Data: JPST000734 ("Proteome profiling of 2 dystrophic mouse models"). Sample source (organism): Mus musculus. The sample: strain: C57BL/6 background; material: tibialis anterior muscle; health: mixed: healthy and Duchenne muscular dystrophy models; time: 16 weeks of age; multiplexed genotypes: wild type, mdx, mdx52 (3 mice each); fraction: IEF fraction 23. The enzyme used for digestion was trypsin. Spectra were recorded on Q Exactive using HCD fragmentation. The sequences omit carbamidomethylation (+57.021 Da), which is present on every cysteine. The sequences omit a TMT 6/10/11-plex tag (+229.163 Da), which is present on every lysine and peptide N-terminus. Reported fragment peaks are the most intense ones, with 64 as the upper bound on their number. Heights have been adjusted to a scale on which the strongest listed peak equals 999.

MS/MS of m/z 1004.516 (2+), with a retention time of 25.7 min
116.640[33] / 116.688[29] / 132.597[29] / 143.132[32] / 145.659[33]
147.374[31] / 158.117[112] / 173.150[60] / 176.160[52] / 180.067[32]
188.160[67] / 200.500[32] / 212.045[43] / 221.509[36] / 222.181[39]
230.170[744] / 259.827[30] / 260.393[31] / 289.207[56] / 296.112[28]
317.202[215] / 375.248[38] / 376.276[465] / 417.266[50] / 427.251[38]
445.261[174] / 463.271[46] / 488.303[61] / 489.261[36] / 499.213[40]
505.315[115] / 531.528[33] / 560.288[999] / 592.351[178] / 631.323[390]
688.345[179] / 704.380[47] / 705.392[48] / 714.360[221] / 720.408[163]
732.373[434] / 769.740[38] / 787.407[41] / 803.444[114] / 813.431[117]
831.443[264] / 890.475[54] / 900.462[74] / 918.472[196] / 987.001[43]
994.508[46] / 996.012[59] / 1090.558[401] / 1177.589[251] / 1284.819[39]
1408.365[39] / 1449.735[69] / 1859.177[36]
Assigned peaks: 560.288 [b3]; 230.170 [tag ion]; 376.276 [y1]; 732.373 [b5]; 1090.558 [y8]; 631.323 [b4]; 831.443 [b6]; 1177.589 [y9]; 714.360 [b5-H2O]; 317.202 [b1]; 918.472 [b7]; 592.351 [y3]; 445.261 [b2]; 720.408 [y4]; 813.431 [b6-H2O]; 505.315 [y2]; 803.444 [a6]; 900.462 [b7-H2O]; 289.207 [a1]; 890.475 [a7]; 417.266 [a2]; 704.380 [a5]; 499.213 [internal PGSEQ]; 427.251 [b2-H2O]
Best candidate: SQDATVSPGSEQSEK
Probability correct: 99%
Other candidates: none found
Mods: only the fixed ones
Formula: C77[13C]8H140N20[15N]2O33
Matched intensity: 78%
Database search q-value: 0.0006
From protein: Zinc finger C3HC-type protein 1 (Zc3hc1, Q80YV2)
Residues: 328-342
Organism: Mus musculus